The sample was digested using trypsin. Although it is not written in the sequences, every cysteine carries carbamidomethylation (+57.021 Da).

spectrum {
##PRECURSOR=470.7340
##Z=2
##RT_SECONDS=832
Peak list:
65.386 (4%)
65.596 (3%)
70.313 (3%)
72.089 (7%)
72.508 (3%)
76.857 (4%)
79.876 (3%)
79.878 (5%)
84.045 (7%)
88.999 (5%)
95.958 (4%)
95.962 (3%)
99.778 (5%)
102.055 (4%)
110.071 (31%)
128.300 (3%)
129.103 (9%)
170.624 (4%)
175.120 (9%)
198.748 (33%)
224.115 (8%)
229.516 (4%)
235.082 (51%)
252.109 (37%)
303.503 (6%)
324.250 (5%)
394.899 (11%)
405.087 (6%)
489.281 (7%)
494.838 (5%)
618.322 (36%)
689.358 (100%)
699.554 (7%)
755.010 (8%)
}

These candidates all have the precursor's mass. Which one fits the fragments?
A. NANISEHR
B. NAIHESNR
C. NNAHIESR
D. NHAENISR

It is D, NHAENISR.

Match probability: 99%
Labelled peaks:
y1	175.12
y4	489.28
y5	618.32
y6	689.36
b2	252.11
b2-NH3	235.08
a2	224.12
immonium E-H2O	84.05
immonium E	102.06
immonium H	110.07